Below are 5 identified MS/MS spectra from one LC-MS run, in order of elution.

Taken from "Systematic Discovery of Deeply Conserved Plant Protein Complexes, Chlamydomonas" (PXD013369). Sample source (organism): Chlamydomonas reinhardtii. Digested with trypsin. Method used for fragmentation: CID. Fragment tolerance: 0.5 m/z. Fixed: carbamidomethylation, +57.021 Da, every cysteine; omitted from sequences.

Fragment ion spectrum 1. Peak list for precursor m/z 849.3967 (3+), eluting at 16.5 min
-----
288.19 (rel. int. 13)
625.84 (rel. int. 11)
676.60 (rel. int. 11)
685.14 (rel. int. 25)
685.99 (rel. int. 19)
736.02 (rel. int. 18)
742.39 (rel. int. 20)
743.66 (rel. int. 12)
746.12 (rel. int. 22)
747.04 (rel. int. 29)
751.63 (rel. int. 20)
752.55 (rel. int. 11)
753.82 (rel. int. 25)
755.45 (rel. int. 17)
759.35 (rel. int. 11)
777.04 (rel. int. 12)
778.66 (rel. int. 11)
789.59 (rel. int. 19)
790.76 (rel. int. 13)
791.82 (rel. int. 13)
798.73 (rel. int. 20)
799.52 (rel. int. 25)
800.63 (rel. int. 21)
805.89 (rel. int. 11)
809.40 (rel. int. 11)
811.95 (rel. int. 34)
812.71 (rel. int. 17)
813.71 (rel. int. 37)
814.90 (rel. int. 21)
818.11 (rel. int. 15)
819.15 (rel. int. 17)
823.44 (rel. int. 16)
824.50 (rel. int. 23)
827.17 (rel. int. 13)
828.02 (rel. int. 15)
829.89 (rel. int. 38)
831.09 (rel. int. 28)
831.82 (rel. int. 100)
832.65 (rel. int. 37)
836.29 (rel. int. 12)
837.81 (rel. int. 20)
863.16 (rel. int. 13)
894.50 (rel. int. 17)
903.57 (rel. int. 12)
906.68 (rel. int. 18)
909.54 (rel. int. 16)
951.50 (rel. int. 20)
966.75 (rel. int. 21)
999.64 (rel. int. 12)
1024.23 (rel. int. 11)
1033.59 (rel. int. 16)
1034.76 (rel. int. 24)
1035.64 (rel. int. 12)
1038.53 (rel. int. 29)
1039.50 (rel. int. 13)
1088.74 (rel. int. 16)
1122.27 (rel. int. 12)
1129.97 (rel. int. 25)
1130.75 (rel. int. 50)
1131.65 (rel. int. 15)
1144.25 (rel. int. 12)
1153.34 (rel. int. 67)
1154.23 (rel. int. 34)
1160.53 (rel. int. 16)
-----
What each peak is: 288.19 = y2 +LR, 742.39 = y6, 1033.59 = y9 +PGH, 751.63 = y13²⁺, 966.75 = y17²⁺, 1024.23 = y18²⁺ +D, 1088.74 = y19²⁺ +E, 1153.34 = y20²⁺ +E, 811.95 = y21³⁺ +K, 1160.53 = b10, 951.50 = b17²⁺, 1129.97 = b20²⁺ +NQD, 999.64 = b18-H2O²⁺
Putative IDs:
  IKEEDDEGEDQPKPGHPNQDLR [very high]
Intensity explained: 22%

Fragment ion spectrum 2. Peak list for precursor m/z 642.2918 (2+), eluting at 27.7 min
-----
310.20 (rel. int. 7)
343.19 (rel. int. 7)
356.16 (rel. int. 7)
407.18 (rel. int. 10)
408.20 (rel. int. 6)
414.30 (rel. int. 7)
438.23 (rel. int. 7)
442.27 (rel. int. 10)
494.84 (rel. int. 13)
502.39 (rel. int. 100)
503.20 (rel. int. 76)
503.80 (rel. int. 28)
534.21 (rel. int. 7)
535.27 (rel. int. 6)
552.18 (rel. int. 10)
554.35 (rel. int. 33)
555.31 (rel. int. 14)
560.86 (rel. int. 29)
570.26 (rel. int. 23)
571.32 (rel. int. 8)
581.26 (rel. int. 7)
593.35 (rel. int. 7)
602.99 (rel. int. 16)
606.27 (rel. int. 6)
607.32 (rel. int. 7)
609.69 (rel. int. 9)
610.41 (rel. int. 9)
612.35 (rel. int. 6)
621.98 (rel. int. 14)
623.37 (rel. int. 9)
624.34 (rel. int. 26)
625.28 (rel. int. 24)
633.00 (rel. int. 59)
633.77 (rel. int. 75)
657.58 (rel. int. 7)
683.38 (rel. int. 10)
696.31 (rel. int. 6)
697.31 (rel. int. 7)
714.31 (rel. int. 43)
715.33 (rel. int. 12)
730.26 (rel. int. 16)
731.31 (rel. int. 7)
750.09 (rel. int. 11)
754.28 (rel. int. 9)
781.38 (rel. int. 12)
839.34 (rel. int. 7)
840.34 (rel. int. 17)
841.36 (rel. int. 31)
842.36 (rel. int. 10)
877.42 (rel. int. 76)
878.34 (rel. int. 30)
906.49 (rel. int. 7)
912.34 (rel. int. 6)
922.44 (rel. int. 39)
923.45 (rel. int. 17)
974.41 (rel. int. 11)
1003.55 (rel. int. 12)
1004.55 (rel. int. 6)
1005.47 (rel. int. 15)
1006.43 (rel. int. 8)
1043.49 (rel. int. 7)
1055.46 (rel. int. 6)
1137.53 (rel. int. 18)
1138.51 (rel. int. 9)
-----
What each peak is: 310.20 = y2 +YK, 554.35 = y4 +PF, 714.31 = y5 +C, 877.42 = y6 +Y, 1005.47 = y7 +K, 407.18 = b3 +YDK, 570.26 = b4 +Y, 730.26 = b5 +C, 974.41 = b7 +PF, 1137.53 = b8 +Y, 696.31 = y5-H2O, 697.31 = y5-NH3, 633.77 = prec-H2O²⁺, 555.31 = y4+i, 571.32 = b4+i, 715.33 = y5+i, 731.31 = b5+i, 878.34 = y6+i, 1006.43 = y7+i, 1138.51 = b8+i
Putative IDs:
  YDKYCPFYK [very high]
Intensity explained: 37%

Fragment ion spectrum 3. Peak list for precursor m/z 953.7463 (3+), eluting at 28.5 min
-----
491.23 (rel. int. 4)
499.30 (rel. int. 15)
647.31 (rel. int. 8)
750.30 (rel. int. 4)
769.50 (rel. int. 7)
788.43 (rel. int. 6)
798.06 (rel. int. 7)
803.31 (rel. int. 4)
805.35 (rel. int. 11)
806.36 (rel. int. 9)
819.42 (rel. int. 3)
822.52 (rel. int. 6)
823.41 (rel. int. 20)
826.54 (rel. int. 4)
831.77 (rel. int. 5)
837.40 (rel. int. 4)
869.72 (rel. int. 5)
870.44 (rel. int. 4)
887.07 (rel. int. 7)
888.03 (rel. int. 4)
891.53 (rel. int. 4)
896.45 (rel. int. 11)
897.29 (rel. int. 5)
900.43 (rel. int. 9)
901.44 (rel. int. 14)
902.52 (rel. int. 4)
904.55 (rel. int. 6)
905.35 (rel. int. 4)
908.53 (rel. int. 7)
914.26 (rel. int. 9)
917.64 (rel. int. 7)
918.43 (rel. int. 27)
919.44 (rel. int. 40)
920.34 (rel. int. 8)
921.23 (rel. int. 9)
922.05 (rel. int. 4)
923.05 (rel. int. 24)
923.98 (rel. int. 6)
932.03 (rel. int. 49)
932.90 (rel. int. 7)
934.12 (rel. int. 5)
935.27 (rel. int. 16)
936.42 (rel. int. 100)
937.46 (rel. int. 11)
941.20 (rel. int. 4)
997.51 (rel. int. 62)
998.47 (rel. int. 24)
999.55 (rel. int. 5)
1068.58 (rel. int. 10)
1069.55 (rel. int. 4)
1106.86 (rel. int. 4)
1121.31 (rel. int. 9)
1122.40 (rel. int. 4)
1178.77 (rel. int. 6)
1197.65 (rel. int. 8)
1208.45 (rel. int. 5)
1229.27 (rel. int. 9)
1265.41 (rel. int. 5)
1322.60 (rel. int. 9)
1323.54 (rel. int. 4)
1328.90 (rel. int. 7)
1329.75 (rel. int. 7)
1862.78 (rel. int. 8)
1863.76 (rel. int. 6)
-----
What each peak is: 647.31 = y7, 803.31 = y9 +GV, 900.43 = y10 +P, 997.51 = y11 +P, 499.30 = y11²⁺, 1068.58 = y12 +A, 1197.65 = y13 +E, 769.50 = y17²⁺, 798.06 = y18²⁺ +G, 826.54 = y19²⁺ +G, 1121.31 = y24²⁺, 1178.77 = y25²⁺ +D, 1229.27 = y26²⁺ +T, 750.30 = b7, 1208.45 = b11, 1265.41 = b12 +G, 1322.60 = b13 +G, 831.77 = b17²⁺, 896.45 = b18²⁺ +E, 1862.78 = b19 +A, 932.03 = b19²⁺, 923.05 = b19-H2O²⁺, 998.47 = y11+i, 1069.55 = y12+i, 1323.54 = b13+i, 1863.76 = b19+i
Putative IDs:
  SEADTDMKDQSGGPGGEEAPPGVGEEGAGK [very high]
Intensity explained: 44%

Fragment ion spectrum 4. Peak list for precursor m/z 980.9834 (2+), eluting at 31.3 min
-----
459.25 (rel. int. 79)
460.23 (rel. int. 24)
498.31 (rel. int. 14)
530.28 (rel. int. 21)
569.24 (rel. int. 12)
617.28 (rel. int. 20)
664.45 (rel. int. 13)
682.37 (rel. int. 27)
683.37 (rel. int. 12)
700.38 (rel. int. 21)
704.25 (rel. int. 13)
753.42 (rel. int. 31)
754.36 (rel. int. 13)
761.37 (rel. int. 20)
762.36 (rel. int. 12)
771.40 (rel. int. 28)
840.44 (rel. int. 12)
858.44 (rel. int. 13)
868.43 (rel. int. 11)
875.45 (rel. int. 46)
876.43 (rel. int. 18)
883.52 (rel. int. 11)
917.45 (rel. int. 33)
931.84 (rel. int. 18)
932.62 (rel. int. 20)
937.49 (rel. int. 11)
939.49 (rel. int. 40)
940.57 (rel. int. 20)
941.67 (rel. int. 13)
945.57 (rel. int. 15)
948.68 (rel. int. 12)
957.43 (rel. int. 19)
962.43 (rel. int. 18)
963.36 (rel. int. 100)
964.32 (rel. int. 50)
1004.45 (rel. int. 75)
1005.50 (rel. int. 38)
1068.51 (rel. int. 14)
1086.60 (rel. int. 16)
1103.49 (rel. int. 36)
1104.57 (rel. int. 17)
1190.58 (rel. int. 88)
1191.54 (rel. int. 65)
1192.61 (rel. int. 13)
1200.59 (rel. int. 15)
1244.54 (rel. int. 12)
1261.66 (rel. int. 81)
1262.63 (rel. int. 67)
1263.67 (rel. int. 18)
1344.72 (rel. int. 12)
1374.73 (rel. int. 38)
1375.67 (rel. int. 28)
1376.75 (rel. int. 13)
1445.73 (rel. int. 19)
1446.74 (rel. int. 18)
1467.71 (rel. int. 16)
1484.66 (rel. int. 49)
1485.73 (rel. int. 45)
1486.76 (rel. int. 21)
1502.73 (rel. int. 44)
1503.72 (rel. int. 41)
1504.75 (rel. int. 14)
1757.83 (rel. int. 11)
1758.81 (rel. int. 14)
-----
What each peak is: 459.25 = y5, 530.28 = y6 +A, 617.28 = y7 +S, 704.25 = y8 +S, 761.37 = y9 +G, 875.45 = y10 +N, 1004.45 = y11 +E, 1103.49 = y12 +V, 1190.58 = y13 +S, 1261.66 = y14 +A, 1374.73 = y15 +L, 1445.73 = y16 +A, 945.57 = y22²⁺, 700.38 = b9, 771.40 = b10 +A, 858.44 = b11 +S, 957.43 = b12 +V, 1086.60 = b13 +E, 1200.59 = b14 +N, 1344.72 = b16 +GS, 1502.73 = b18 +SA, 1757.83 = b21 +PSA, 1244.54 = y14-NH3, 498.31 = b7-H2O, 569.24 = b8-H2O, 682.37 = b9-H2O, 753.42 = b10-H2O, 840.44 = b11-H2O, 939.49 = b12-H2O, 1068.51 = b13-H2O, 1484.66 = b18-H2O, 460.23 = y5+i, 683.37 = b9-H2O+i, 754.36 = b10-H2O+i, 762.36 = y9+i, 876.43 = y10+i, 940.57 = b12-H2O+i, 1005.50 = y11+i, 1104.57 = y12+i, 1191.54 = y13+i, 1262.63 = y14+i, 1375.67 = y15+i, 1446.74 = y16+i, 1485.73 = b18-H2O+i, 1503.72 = b18+i, 1758.81 = b21+i
Putative IDs:
  ATASGGAALASVENGSSAPSAGK [very high]
Intensity explained: 77%

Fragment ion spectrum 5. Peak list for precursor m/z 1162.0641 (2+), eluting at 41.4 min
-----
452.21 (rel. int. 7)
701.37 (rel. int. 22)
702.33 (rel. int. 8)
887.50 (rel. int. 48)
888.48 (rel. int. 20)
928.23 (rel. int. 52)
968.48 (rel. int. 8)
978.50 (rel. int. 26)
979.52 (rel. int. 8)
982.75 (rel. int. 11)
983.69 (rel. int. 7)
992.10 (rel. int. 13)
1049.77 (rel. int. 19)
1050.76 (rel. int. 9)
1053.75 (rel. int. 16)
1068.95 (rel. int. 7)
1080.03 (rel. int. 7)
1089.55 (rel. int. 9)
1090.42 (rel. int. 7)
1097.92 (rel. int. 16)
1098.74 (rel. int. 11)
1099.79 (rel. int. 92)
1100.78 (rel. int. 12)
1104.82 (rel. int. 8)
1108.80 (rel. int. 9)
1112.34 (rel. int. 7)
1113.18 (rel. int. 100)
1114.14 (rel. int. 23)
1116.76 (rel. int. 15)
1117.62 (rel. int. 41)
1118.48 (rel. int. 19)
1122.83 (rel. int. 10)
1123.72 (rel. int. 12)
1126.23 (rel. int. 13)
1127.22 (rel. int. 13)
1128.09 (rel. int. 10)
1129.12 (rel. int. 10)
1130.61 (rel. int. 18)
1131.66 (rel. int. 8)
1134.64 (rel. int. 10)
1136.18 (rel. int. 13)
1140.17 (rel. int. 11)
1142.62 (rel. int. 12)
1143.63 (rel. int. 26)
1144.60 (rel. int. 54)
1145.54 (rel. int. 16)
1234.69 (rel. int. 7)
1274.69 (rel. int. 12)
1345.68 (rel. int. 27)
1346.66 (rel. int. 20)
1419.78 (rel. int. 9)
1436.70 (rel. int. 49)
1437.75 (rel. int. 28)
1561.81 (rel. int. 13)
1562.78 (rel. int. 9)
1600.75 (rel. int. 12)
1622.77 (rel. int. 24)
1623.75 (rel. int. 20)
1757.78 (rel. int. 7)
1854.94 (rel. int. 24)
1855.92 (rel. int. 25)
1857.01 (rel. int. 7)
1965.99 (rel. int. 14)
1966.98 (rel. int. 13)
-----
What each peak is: 701.37 = y7, 887.50 = y8 +W, 1089.55 = y10 +SD, 1274.69 = y12 +GQ, 1345.68 = y13 +A, 1561.81 = y15 +TD, 1757.78 = y17 +PV, 1854.94 = y18 +P, 928.23 = y18²⁺, 992.10 = y19²⁺ +Q, 978.50 = b9, 1234.69 = b12 +AGQ, 1436.70 = b14 +SD, 1622.77 = b15 +W, 1053.75 = b20²⁺, 1965.99 = y19-NH3, 452.21 = b4-NH3, 1080.03 = b21-H2O²⁺, 702.33 = y7+i, 888.48 = y8+i, 979.52 = b9+i, 1090.42 = y10+i, 1346.66 = y13+i, 1437.75 = b14+i, 1562.78 = y15+i, 1623.75 = b15+i, 1855.92 = y18+i, 1966.98 = y19-NH3+i
Putative IDs:
  KPDQPPVTDAGQSDWPTLGDAK [very high]
Intensity explained: 44%